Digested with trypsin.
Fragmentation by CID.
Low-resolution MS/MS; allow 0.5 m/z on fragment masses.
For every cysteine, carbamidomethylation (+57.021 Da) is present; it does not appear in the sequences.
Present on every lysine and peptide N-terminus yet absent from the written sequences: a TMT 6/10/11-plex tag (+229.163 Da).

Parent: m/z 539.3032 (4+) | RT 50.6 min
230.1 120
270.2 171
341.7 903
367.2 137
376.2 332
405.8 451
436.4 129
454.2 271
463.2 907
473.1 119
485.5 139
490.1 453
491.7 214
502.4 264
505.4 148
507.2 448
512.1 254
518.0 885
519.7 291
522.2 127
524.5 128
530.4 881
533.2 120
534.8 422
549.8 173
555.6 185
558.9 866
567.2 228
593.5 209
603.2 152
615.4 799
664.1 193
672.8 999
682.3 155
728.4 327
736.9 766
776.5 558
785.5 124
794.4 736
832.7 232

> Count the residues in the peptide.
Length: 14 residues.

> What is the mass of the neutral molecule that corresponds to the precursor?
Neutral mass = 4 × (m/z − 1.00728) = 2153.184 Da.

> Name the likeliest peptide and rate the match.
HSLDQDLLREDLNK (0.99)

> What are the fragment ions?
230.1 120 ?
270.2 171 ?
341.7 903 b4++
367.2 137 b1
376.2 332 y1
405.8 451 b5++
436.4 129 ?
454.2 271 b2
463.2 907 b6++
473.1 119 y2-NH3
485.5 139 ?
490.1 453 y2
491.7 214 y10+++
502.4 264 y6++
505.4 148 ?
507.2 448 ?
512.1 254 ?
518.0 885 b11+++
519.7 291 b7++
522.2 127 ?
524.5 128 ?
530.4 881 ?
533.2 120 ?
534.8 422 precursor-H2O++++
549.8 173 ?
555.6 185 ?
558.9 866 y7++
567.2 228 b3
593.5 209 ?
603.2 152 y3
615.4 799 y8++
664.1 193 ?
672.8 999 y9++
682.3 155 b4
728.4 327 ?
736.9 766 y10++
776.5 558 b11++
785.5 124 y11-H2O++
794.4 736 y11++
832.7 232 b12++

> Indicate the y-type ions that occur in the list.
y1, y2, y3, y6, y7, y8, y9, y10 and y11.